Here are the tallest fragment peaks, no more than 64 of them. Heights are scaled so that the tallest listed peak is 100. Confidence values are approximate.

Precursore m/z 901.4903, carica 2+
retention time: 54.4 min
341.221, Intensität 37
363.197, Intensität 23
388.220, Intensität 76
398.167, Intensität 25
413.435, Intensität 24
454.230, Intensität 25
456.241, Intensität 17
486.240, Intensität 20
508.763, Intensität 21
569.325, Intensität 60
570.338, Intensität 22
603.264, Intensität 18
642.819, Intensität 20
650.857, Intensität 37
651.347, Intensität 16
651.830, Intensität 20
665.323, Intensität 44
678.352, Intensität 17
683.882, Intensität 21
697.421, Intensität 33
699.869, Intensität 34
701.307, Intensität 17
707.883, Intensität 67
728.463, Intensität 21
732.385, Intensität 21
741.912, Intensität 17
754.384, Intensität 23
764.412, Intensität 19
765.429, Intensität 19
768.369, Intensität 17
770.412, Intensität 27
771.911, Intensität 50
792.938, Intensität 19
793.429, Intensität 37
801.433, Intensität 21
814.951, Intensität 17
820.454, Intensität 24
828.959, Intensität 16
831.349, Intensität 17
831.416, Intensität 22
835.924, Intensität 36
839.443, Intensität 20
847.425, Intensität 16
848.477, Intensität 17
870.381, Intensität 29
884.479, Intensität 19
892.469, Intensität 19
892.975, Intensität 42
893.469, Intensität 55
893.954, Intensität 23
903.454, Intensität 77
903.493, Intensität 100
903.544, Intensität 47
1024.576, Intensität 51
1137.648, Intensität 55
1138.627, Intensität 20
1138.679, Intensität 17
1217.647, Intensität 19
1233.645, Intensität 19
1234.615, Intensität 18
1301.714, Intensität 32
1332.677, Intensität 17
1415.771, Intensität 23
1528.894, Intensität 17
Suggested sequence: IINEVKPTEIYNLGAQ
ID confidence: confident
Mods: none; Precursor error: +2.2 ppm; Matched intensity: 35%; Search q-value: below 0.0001; Source protein: GDP-mannose 4,6 dehydratase (GMDS, O60547); Location: 96-111; Observed mass: 1800.966 Da; Cleavage: one end was not made by the enzyme
Marked peaks: y4 at 388.22, y6 at 665.32, y11 at 1233.65, b3 at 341.22, b5 at 569.33, b6 at 697.42, b9 at 1024.58, b10 at 1137.65, b11 2+ at 650.86, b12 2+ at 707.88, b13 2+ at 764.41, b14 2+ at 792.94, parent-H2O 2+ at 892.47, parent-NH3 2+ at 892.98, int. INEV at 456.24, parent-NH3 2+ iso1 at 893.47

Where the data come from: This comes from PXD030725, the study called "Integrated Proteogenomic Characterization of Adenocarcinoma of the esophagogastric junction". Organism(s): Homo sapiens. Conditions of this sample: material: esophagogastric junction tissue. Proteolysis was carried out with trypsin. Spectrometer: autoflex.